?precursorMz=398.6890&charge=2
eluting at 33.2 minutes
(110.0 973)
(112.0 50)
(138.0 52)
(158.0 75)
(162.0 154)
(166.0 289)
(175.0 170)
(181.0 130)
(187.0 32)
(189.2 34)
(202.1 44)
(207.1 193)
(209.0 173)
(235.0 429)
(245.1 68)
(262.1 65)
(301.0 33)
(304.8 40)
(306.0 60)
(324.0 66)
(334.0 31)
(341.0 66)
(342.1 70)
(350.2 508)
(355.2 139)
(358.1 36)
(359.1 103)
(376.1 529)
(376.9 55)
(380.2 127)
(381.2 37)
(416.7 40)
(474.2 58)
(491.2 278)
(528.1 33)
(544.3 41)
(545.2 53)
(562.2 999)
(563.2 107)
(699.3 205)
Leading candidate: PHADNSR (very strong, 99%)
Modified residues: none | Elemental formula: C31H49N13O12 | Calculated mass: 795.3624 Da | Precursor error: +1.4 ppm | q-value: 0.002 | Observed mass: 795.363 Da | Specificity: one end was not made by the enzyme | Stretches of unproven order: none
Annotation: {"110.0": "imm H", "158.0": "y1-NH3", "175.0": "y1", "207.1": "a2", "235.0": "b2", "245.1": "y2-NH3", "262.1": "y2", "306.0": "b3", "350.2": "y6++", "358.1": "y3-H2O", "359.1": "y3-NH3", "376.1": "y3", "376.9": "y3 isotope", "474.2": "y4-NH3", "491.2": "y4", "545.2": "y5-NH3", "562.2": "y5", "563.2": "y5 isotope", "699.3": "y6"}

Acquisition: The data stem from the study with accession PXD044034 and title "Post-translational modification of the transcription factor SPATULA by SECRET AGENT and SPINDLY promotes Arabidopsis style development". Species of origin: Arabidopsis thaliana. Sample conditions: material: inflorescence. Peptides were produced with trypsin as the protease. Acquisition details: instrument Orbitrap Fusion, fragmentation HCD. Low-resolution MS/MS; allow 0.5 m/z on fragment masses.